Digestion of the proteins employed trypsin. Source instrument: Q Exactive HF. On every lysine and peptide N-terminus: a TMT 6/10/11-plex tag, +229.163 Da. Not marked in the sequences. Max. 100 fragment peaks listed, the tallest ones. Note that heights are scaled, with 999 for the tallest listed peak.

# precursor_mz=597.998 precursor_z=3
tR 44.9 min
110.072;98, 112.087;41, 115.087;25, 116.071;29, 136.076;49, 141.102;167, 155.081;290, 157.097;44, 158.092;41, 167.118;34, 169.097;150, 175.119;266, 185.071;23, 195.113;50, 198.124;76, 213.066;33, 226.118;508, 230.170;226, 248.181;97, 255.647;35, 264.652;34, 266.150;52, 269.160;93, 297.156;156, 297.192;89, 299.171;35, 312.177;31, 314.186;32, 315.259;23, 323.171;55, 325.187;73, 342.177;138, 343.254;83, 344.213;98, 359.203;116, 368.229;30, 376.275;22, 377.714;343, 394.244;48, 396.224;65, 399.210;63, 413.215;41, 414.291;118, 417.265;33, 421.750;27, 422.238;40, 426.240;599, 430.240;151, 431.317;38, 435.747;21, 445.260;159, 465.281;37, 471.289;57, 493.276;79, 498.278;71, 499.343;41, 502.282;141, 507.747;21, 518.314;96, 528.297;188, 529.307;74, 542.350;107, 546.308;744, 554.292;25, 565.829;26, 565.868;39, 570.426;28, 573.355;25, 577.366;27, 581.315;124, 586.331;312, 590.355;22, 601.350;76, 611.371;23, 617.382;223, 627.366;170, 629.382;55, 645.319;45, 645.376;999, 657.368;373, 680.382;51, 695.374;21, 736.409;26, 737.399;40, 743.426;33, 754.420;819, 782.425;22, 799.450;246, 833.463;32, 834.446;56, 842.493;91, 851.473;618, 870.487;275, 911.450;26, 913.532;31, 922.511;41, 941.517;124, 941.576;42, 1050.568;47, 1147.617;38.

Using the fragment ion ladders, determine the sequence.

Precursor neutral mass is 1790.972 Da (m/z 597.998, charge state 3+).

y ladder, read from the C-terminal end, beginning with water plus a proton (19.018):
y1 175.119: +156.101 = R
y3 359.203: +184.084 = maybe P + S; order not shown
y4 430.240: +71.037 = A
y5 529.307: +99.067 = V
y6 586.331: +57.024 = G
y7 657.368: +71.037 = A
y8 754.420: +97.052 = P
y9 851.473: +97.053 = P
y10 922.511: +71.038 = A
y ion 1050.568: +128.057 = maybe Q, or A + G; order not shown
y ion 1147.617: +97.049 = P
From the final y ion to the whole peptide (MH+): 644.36 = a stretch of undetermined residues

b series (read from the N-terminus; start 1.007, a proton):
b1 344.213: +343.206 = N with the terminal +229.16
b2 445.260: +101.047 = T
b3 546.308: +101.048 = T
b4 645.376: +99.068 = V
b6 799.450: +154.074 = maybe G + P; order not shown
b7 870.487: +71.037 = A
b8 941.517: +71.030 = A

Between the cleavages of b 799.450 and y 1050.568, by the precursor mass: 57.03 = G

Sequence with mass gaps: NTTVPGAAPPAGVA(184.084 Da)R.

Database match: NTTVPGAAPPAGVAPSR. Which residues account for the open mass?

PS accounts for the 184.084 gap (calc. 184.085).
Its calculated mass is 1790.984 Da, and the precursor gives 1790.972.

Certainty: 0.99
Identified fragments:
112.087,R-NH3 immonium
141.102,int AP-CO
155.081,int PG
157.097,int GV
158.092,y1-NH3
167.118,int PP-CO
169.097,int AP
175.119,y1
195.113,int PP
226.118,int PGA
230.170,cleaved tag
266.150,int APP
297.156,int PGAA
299.171,int AGVA
323.171,int PPAG
325.187,int VPGA
342.177,y3-NH3
344.213,b1
359.203,y3
377.714,y8++
396.224,int PAGVA
413.215,y4-NH3
417.265,a2
422.238,int PPAGV
426.240,y9++
430.240,y4
445.260,b2
493.276,int PPAGVA
518.314,a3
528.297,b3-H2O
529.307,y5
546.308,b3
586.331,y6
617.382,a4
627.366,b4-H2O
645.376,b4
657.368,y7
736.409,y8-H2O
737.399,y8-NH3
754.420,y8
782.425,b6-NH3
799.450,b6
833.463,y9-H2O
834.446,y9-NH3
842.493,a7
851.473,y9
870.487,b7
913.532,a8
922.511,y10
941.517,b8
1050.568,y12
1147.617,y13